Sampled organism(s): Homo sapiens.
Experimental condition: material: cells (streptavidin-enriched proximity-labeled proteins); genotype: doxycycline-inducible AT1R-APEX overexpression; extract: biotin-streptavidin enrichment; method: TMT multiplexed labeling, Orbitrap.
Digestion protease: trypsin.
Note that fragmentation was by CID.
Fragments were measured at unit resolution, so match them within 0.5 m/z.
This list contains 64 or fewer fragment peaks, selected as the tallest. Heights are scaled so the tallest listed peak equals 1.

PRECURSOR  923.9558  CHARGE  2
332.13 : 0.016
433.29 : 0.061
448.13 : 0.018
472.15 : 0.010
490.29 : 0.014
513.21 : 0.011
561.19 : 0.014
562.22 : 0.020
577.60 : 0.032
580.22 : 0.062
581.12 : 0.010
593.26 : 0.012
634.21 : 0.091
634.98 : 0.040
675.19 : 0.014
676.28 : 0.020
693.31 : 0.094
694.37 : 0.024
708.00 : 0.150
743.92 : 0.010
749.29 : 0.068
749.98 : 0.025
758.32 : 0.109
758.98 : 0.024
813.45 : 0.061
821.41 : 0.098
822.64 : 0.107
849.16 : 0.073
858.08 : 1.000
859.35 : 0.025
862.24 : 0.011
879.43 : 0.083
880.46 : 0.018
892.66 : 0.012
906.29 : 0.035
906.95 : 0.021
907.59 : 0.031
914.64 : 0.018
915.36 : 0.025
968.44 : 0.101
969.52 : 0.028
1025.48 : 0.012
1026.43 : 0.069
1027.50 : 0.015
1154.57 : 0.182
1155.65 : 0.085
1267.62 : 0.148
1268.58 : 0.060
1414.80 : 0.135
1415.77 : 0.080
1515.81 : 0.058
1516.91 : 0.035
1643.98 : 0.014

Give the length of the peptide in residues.
The peptide is 14 residues long.

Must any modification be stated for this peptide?
Yes. Modification list: a TMT 6/10/11-plex tag on the N-terminus.

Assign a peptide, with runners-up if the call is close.
(tmt)-YAEDIFGELFTQAN
How sure: very strong, 99%
Other contenders: none in contention

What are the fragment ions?
* 332.13 = y3
* 433.29 = y4
* 580.22 = y5
* 581.12 = y5 13C
* 593.26 = b3
* 693.31 = y6
* 694.37 = y6 13C
* 821.41 = b5
* 858.08 = b13^2
* 879.43 = y8
* 880.46 = y8 13C
* 968.44 = b6
* 969.52 = b6 13C
* 1025.48 = b7
* 1026.43 = y9
* 1027.50 = y9 13C
* 1154.57 = b8
* 1155.65 = b8 13C
* 1267.62 = b9
* 1268.58 = b9 13C
* 1414.80 = b10
* 1415.77 = b10 13C
* 1515.81 = b11
* 1516.91 = b11 13C

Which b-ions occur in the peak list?
b3, b5, b6, b7, b8, b9, b10, b11 and b13.

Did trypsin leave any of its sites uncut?
None.

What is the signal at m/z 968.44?
The ion observed at m/z 968.44 is b6. It represents the first 6 residues (YAEDIF), charge 1+.